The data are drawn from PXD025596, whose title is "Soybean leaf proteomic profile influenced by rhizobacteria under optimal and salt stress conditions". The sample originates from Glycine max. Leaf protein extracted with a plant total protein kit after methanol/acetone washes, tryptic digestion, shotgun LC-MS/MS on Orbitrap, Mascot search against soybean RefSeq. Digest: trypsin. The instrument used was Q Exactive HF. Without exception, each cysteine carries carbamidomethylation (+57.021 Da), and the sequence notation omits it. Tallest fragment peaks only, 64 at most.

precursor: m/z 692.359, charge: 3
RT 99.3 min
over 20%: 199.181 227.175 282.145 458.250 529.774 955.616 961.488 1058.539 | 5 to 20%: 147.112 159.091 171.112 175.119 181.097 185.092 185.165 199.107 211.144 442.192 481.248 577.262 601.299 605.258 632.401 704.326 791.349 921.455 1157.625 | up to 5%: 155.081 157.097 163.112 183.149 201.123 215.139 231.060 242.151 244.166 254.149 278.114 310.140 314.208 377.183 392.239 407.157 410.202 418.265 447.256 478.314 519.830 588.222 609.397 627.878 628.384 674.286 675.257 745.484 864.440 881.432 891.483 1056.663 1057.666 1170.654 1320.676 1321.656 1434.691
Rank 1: LLSPTENYVPPYKDPWR (near certain, 99%)
Modifications: none
Elemental formula: C98H143N23O27
Explained intensity: 70%
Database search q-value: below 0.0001
Order not shown by the fragments: P4-N7, Y8-V9, Y12-D14, P15-W16
Fragment matches: 157.097 internal SP-CO, 159.091 imm W, 171.112 internal PT-CO, 175.119 y1, 181.097 internal PT-H2O, 185.092 internal SP, 199.107 internal PT, 199.181 a2, 201.123 internal LS, 227.175 b2, 278.114 internal NY, 314.208 b3, 377.183 internal NYV, 407.157 internal ENY, 442.192 internal PTEN, 458.250 y3, 481.248 y7(2+), 529.774 y8(2+), 601.299 internal PPYKD, 605.258 internal PTENY, 704.326 internal PTENYV, 864.440 y6, 881.432 y14(2+), 961.488 y7, 1058.539 y8, 1320.676 y10